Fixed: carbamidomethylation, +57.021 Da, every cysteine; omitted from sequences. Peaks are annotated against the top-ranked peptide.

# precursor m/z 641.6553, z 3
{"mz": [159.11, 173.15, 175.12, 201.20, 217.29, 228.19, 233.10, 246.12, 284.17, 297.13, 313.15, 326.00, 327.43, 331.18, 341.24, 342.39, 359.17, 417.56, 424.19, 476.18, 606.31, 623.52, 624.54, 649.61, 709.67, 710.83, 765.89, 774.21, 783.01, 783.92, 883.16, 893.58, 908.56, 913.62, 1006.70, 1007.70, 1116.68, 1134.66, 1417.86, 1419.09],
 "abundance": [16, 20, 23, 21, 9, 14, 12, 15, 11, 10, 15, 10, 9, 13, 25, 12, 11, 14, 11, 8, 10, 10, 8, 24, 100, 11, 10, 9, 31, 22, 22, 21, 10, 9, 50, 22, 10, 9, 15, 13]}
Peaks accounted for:
159.11 → b2
175.12 → y1
228.19 → b3-H2O
246.12 → b3
341.24 → b4-H2O
359.17 → b4
417.56 → y3
623.52 → y10-H2O^2
649.61 → y5
709.67 → y12^2
774.21 → y13-H2O^2
783.01 → y13^2
883.16 → y15^2
893.58 → y7
1006.70 → y8
1007.70 → y8 isotope
1116.68 → y9-H2O
1134.66 → y9
1417.86 → y12
Sequence: SASLFPGEKLEDMTLER - very strong
Modifications: none | Chemical formula: C83H135N21O29S | Mass error: -0.8 ppm | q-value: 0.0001 | Protein: DNA topoisomerase 1 (topA, Q9RUL0) | Location: 755-771 | Protein's organism: Deinococcus radiodurans | Precursor neutral mass: 1921.944 Da

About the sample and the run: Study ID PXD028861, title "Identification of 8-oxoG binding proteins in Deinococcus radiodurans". The origin of the sample is Deinococcus radiodurans R1 = ATCC 13939 = DSM 20539. Recorded for this sample: strain: R1 (ATCC 13939); material: whole-cell lysate; genotype: wild type; treatment: 8-oxoG-modified RNA bait; medium: TGY; time: harvested at OD600 0.8; extract: RNA affinity pull-down eluate. The proteins underwent trypsin digestion. Peptides were fragmented with HCD. Fragment masses are of low resolution, good to about 0.5 m/z.